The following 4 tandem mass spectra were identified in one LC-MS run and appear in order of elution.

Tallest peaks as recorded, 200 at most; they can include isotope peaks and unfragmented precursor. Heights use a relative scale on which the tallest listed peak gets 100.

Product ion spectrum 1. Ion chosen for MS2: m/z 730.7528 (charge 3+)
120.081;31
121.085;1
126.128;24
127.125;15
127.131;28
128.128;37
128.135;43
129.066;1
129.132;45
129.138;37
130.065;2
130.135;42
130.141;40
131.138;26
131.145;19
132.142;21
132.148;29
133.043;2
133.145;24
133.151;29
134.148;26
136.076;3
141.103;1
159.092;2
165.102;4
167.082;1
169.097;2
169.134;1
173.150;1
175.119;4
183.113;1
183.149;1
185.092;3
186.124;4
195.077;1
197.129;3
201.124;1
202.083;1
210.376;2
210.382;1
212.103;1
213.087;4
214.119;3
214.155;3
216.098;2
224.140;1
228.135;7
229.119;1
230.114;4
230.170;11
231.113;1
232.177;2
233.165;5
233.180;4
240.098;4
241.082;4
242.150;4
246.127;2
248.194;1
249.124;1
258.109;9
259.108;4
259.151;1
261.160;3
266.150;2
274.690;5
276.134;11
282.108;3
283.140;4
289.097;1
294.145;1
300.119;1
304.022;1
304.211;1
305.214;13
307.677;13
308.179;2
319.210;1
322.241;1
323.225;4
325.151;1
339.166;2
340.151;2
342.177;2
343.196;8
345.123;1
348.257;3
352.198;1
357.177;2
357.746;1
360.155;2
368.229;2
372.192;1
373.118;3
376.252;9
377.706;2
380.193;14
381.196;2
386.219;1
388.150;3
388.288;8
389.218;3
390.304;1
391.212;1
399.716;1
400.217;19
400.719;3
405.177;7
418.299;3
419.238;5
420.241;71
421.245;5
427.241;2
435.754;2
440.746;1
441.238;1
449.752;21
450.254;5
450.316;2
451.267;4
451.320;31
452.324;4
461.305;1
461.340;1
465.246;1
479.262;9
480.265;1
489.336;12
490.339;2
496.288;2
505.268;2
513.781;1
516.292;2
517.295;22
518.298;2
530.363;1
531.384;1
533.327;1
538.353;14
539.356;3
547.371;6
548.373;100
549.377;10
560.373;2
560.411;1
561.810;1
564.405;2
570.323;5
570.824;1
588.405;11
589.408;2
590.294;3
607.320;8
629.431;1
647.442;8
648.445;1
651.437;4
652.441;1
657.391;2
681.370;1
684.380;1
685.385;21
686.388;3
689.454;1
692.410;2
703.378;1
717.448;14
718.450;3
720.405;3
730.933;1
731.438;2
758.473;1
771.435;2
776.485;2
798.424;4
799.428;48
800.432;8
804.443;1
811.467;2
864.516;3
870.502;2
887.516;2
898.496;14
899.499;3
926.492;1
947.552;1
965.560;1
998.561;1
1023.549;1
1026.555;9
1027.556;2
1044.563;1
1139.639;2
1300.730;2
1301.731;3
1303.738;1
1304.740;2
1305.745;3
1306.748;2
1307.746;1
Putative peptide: (+304.21)-DPPANVQLFQEVPK(+304.21)
Estimated confidence: 0.99
Alternative assignments: none close
Assigned peaks: 548.373 [y2], 420.241 [b1], 799.428 [b5], 129.132 [tag reporter], 128.135 [tag reporter], 130.135 [tag reporter], 130.141 [tag reporter], 129.138 [tag reporter], 128.128 [tag reporter], 451.320 [y1], 120.081 [imm. F], 132.148 [tag reporter], 133.151 [tag reporter], 127.131 [tag reporter], 134.148 [tag reporter], 131.138 [tag reporter], 133.145 [tag reporter], 126.128 [tag reporter], 517.295 [b2], 685.385 [b4], 132.142 [tag reporter], 131.145 [tag reporter], 127.125 [tag reporter], 380.193 [internal PPAN], 898.496 [b6], 305.214 [intact tag], 276.134 [internal FQ], 549.377 [y2 13C], 479.262 [internal PPANV], 258.109 [internal QE], 1026.555 [b7], 647.442 [y3], 607.320 [internal PPANVQ], 800.432 [b5 13C], 228.135 [internal VQ], 405.177 [internal FQE], 233.165 [internal LF-28], 421.245 [b1 13C], 274.690 [y2^2+], 452.324 [y1 13C], 283.140 [internal PAN], 240.098 [internal QE-18], 186.124 [internal NV-28], 242.150 [internal QL], 230.114 [internal QE-28], 214.155 [internal QL-28], 214.119 [internal NV], 899.499 [b6 13C], 389.218 [internal QLF], 261.160 [internal LF], 686.388 [b4 13C], 197.129 [internal VP], 1139.639 [b8], 357.177 [internal QEV], 776.485 [y4], 870.502 [a6], 339.166 [internal QEV-18], 518.298 [b2 13C], 169.097 [internal PA], 771.435 [a5], 342.177 [internal NVQ], 266.150 [internal PPA], 1027.556 [b7 13C], 381.196 [internal PPAN 13C], 887.516 [y5-17], 657.391 [a4], 141.103 [internal PA-28], 758.473 [y4-18], 201.124 [internal EV-28], 648.445 [y3 13C], 169.134 [internal VP-28], 998.561 [a7], 121.085 [imm. F 13C], 530.363 [y2-18], 229.119 [internal EV], 629.431 [y3-18], 480.265 [internal PPANV 13C]

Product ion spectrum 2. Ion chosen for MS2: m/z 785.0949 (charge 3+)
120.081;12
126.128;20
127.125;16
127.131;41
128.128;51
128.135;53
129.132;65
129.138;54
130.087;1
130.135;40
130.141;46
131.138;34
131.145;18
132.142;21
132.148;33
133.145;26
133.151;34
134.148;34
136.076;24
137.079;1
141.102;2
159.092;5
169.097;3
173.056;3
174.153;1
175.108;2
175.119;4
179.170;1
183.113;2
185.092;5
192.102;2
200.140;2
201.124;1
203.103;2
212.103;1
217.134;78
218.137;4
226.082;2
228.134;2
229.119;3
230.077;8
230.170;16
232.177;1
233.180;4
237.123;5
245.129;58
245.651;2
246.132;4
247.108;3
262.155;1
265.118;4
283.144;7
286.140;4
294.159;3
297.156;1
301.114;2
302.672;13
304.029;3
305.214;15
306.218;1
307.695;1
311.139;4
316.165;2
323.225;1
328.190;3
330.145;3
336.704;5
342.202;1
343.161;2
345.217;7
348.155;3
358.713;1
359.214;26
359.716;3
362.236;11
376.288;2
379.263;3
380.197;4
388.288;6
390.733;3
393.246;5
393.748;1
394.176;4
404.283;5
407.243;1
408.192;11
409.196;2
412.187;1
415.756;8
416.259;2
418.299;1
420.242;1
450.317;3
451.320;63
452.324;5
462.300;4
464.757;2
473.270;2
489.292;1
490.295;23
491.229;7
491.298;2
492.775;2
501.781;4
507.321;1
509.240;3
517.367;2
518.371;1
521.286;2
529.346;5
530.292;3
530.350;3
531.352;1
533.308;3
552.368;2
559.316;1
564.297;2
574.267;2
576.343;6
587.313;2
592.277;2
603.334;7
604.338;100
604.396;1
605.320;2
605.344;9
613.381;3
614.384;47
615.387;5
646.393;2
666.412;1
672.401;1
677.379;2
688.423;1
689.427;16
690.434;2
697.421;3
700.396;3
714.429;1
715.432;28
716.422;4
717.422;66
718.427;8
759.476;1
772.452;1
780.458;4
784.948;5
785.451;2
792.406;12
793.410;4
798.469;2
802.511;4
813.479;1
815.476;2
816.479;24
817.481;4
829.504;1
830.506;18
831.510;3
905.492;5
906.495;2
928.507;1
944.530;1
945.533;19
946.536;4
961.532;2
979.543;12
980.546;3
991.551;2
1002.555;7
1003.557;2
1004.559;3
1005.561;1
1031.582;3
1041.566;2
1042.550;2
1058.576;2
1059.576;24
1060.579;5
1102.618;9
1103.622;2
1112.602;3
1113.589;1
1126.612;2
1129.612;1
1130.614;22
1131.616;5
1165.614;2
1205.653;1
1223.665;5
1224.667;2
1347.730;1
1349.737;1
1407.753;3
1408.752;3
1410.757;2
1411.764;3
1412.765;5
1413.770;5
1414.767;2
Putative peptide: (+304.21)-GQNLLDGGAPFYTTYK(+304.21)
Estimated confidence: 0.99
Alternative assignments: none close
Assigned peaks: 604.338 [b3], 217.134 [internal PF-28], 717.422 [b4], 129.132 [tag reporter], 451.320 [y1], 245.129 [internal PF], 129.138 [tag reporter], 128.135 [tag reporter], 128.128 [tag reporter], 614.384 [y2], 130.141 [tag reporter], 127.131 [tag reporter], 130.135 [tag reporter], 131.138 [tag reporter], 134.148 [tag reporter], 133.151 [tag reporter], 132.148 [tag reporter], 715.432 [y3], 133.145 [tag reporter], 1059.576 [b8], 816.479 [y4], 136.076 [imm. Y], 490.295 [b2], 1130.614 [b9], 132.142 [tag reporter], 126.128 [tag reporter], 945.533 [b6], 131.145 [tag reporter], 830.506 [b5], 689.427 [a4], 127.125 [tag reporter], 305.214 [intact tag], 120.081 [imm. F], 979.543 [y5], 408.192 [internal PFY], 362.236 [b1], 1102.618 [a9], 605.344 [b3 13C], 230.077 [internal DGG], 718.427 [b4 13C], 283.144 [internal FY-28], 603.334 [y7-18^2+], 1002.555 [b7], 576.343 [a3], 1060.579 [b8 13C], 237.123 [internal YT-28], 615.387 [y2 13C], 452.324 [y1 13C], 1131.616 [b9 13C], 1223.665 [y7], 185.092 [internal TT-18], 218.137 [internal PF-28 13C], 246.132 [internal PF 13C], 311.139 [internal FY], 946.536 [b6 13C], 265.118 [internal YT], 817.481 [y4 13C], 462.300 [a2], 394.176 [internal FYT-18], 286.140 [internal LDG], 802.511 [a5], 247.108 [internal YT-18], 229.119 [internal LD], 173.056 [internal DG], 980.546 [y5 13C], 509.240 [internal PFYT], 1408.752 [y10], 1112.602 [b9-18], 700.396 [b4-17], 831.510 [b5 13C], 697.421 [y3-18], 169.097 [internal AP], 1031.582 [a8], 343.161 [internal LDGG], 587.313 [b3-17], 228.134 [internal NL], 1126.612 [y6], 1103.622 [a9 13C], 1042.550 [b8-17], 473.270 [b2-17], 961.532 [y5-18], 1041.566 [b8-18], 301.114 [internal DGGA], 316.165 [internal APF], 175.108 [internal TT-28], 798.469 [y4-18], 200.140 [internal NL-28], 690.434 [a4 13C], 1003.557 [b7 13C], 1224.667 [y7 13C], 409.196 [internal PFY 13C], 491.298 [b2 13C], 141.102 [internal AP-28], 203.103 [internal TT], 1113.589 [b9-17], 307.695 [y2^2+], 928.507 [b6-17], 412.187 [internal FYT], 137.079 [imm. Y 13C], 201.124 [internal LD-28], 1205.653 [y7-18], 813.479 [b5-17], 306.218 [intact tag 13C], 342.202 [internal LLD]

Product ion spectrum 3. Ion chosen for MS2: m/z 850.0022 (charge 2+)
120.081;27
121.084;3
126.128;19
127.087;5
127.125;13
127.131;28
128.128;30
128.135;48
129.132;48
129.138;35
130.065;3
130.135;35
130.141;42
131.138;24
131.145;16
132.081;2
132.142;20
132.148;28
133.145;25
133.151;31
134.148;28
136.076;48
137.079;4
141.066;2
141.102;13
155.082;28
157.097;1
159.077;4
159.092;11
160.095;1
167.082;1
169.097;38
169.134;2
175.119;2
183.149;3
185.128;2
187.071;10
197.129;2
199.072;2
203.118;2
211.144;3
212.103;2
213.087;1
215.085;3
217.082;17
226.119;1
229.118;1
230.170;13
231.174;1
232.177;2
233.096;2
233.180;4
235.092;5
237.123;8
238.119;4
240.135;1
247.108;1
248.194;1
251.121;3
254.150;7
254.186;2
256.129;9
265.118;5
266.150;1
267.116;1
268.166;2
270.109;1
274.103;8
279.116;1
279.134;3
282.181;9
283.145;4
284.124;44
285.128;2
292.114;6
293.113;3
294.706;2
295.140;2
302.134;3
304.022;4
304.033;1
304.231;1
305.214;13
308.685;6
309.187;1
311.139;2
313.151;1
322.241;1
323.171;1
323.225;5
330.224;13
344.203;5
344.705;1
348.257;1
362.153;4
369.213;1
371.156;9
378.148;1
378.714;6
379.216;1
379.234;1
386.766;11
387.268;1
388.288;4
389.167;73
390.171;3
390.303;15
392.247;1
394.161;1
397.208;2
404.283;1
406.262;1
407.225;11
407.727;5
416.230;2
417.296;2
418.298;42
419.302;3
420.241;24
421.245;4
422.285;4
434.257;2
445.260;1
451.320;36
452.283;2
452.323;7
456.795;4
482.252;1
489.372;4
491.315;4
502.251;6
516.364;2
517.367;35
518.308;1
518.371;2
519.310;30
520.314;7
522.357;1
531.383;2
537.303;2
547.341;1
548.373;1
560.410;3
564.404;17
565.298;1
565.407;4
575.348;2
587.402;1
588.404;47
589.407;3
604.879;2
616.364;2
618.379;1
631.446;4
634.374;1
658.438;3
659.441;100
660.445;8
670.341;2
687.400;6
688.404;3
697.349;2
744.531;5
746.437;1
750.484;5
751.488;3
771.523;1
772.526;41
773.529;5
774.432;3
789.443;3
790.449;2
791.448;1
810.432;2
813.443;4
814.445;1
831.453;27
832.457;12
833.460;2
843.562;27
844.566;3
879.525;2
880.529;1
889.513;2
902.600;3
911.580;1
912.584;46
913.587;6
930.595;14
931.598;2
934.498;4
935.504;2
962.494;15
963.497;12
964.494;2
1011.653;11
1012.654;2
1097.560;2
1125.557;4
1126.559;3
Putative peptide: (+304.21)-LVAALASVPALPGES
Estimated confidence: 0.99
Alternative assignments: none close
Assigned peaks: 659.441 [b4], 389.167 [y4], 128.135 [tag reporter], 129.132 [tag reporter], 588.404 [b3], 912.584 [b7-18], 284.124 [internal PGE], 130.141 [tag reporter], 418.298 [b1], 772.526 [b5], 169.097 [internal PA], 129.138 [tag reporter], 130.135 [tag reporter], 517.367 [b2], 133.151 [tag reporter], 128.128 [tag reporter], 127.131 [tag reporter], 132.148 [tag reporter], 134.148 [tag reporter], 155.082 [internal PG], 843.562 [b6], 133.145 [tag reporter], 131.138 [tag reporter], 132.142 [tag reporter], 126.128 [tag reporter], 217.082 [y2-18], 131.145 [tag reporter], 390.303 [a1], 930.595 [b7], 127.125 [tag reporter], 305.214 [intact tag], 141.102 [internal PA-28], 1011.653 [b8-18], 187.071 [internal GE], 371.156 [y4-18], 282.181 [internal PAL], 660.445 [b4 13C], 274.103 [y3-18], 502.251 [y5], 292.114 [y3], 913.587 [b7-18 13C], 235.092 [y2], 744.531 [a5], 127.087 [internal PG-28], 773.529 [b5 13C], 631.446 [a4], 489.372 [a2], 159.077 [internal AS], 589.407 [b3 13C], 211.144 [internal LP], 183.149 [internal LP-28], 844.566 [b6 13C], 419.302 [b1 13C], 390.171 [y4 13C], 902.600 [a7], 560.410 [a3], 518.371 [b2 13C], 169.134 [internal VP-28], 268.166 [internal VPA], 931.598 [b7 13C], 197.129 [internal VP], 397.208 [internal LPGE], 141.066 [internal AS-18], 1012.654 [b8-18 13C], 185.128 [internal AL], 670.341 [y7], 285.128 [internal PGE 13C], 565.298 [internal PALPGE], 379.234 [internal PALP]
Probably mixed in: (+304.21)-DVPASGMYFMTYEWLK(+304.21), 3+, precursor 849.44. Ions: 451.320 [y1], 519.310 [b2], 564.404 [y2], 616.364 [b3], 687.400 [b4], 750.484 [y3], 774.432 [b5], 831.453 [b6], 879.525 [y4], 962.494 [b7], 1125.557 [b8]

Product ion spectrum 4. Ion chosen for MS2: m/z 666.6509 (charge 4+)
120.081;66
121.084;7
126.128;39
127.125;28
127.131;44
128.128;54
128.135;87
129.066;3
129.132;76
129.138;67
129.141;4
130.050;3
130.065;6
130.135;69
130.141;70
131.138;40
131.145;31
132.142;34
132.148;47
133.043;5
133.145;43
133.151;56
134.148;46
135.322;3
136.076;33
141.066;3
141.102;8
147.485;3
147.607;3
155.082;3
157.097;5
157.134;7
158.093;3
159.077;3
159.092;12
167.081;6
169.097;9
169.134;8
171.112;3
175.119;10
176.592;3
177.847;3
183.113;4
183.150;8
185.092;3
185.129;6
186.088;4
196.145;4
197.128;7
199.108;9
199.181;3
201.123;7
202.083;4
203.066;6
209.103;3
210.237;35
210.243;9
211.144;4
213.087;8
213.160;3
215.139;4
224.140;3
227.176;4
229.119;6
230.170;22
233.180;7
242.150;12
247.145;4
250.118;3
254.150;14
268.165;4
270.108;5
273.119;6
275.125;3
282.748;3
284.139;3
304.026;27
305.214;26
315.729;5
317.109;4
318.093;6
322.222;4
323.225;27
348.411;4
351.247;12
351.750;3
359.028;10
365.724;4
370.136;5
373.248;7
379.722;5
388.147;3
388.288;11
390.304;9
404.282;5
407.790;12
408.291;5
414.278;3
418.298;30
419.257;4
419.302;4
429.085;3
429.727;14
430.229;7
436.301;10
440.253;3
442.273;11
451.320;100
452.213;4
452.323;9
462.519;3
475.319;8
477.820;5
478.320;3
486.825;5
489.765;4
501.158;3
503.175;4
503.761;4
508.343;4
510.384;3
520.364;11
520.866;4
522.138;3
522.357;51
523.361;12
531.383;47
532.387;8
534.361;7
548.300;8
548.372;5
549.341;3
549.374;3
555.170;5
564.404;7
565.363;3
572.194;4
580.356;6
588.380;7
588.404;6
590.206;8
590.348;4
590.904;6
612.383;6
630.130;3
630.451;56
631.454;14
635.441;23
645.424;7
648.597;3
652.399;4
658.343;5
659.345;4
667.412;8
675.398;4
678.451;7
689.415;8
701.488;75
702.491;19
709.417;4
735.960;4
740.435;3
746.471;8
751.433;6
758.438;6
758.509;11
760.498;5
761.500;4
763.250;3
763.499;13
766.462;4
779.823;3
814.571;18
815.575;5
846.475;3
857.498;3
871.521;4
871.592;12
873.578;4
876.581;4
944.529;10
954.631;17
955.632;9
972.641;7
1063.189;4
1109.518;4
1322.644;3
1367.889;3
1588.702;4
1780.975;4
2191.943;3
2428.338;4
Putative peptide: (+304.21)-LLVALGTLISDDSNAIQLAK(+304.21)
Estimated confidence: 0.99
Alternative assignments: none close
Assigned peaks: 451.320 [y1], 128.135 [tag reporter], 129.132 [tag reporter], 701.488 [b4], 130.141 [tag reporter], 130.135 [tag reporter], 129.138 [tag reporter], 630.451 [b3], 133.151 [tag reporter], 128.128 [tag reporter], 522.357 [y2], 531.383 [b2], 132.148 [tag reporter], 134.148 [tag reporter], 127.131 [tag reporter], 133.145 [tag reporter], 131.138 [tag reporter], 126.128 [tag reporter], 132.142 [tag reporter], 131.145 [tag reporter], 418.298 [b1], 127.125 [tag reporter], 305.214 [intact tag], 635.441 [y3], 702.491 [b4 13C], 814.571 [b5], 954.631 [b7-18], 631.454 [b3 13C], 763.499 [y4], 871.592 [b6], 523.361 [y2 13C], 242.150 [internal ALG], 452.323 [y1 13C], 390.304 [a1], 955.632 [b7-18 13C], 532.387 [b2 13C], 746.471 [y4-17], 972.641 [b7], 273.119 [internal SNA], 318.093 [internal SDD], 815.575 [b5 13C], 419.302 [b1 13C], 129.141 [tag reporter], 317.109 [internal DSN], 876.581 [y5], 388.147 [internal DSNA], 846.475 [y13^2+]

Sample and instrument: Sample origin: Rattus norvegicus. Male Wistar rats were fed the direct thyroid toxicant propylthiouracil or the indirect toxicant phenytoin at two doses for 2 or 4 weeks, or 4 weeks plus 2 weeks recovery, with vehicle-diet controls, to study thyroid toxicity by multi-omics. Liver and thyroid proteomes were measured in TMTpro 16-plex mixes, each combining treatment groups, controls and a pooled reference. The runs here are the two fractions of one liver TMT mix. Recorded for this sample: strain: Wistar (RjHan:WI), male; material: liver; fraction: 1. The proteins were cleaved with trypsin. Note that the data were acquired on Q Exactive HF with HCD fragmentation.